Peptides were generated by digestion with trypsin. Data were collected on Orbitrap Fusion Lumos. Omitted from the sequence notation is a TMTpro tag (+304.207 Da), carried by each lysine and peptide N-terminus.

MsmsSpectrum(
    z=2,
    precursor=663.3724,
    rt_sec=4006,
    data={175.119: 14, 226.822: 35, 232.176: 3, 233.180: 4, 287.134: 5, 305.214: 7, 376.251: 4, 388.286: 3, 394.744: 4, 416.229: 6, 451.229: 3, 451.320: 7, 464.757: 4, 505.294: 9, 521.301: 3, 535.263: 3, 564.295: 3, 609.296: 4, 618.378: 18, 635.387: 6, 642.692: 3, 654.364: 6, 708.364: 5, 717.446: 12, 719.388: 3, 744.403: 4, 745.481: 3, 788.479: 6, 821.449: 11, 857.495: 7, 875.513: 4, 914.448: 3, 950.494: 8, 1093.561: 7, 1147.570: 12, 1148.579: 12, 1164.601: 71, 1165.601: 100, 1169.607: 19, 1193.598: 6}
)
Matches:
1. AEIVASFER (confident)
Modifications: only the fixed ones
Formula: C53[13C]7H97N13[15N]2O18
Theoretical neutral mass: 1324.7312 Da
Precursor error: -0.7 ppm
Explained intensity: 26%
Order not shown by the fragments: F7-E8
Annotation: y1 175.12 | y2-NH3 287.13 | intact tag 305.21 | b1 376.25 | y3 451.23 | b2 505.29 | y5 609.30 | b3 618.38 | prec-H2O^2 654.36 | y6 708.36 | b4 717.45 | b5 788.48 | y7 821.45 | b6 875.51 | y8 950.49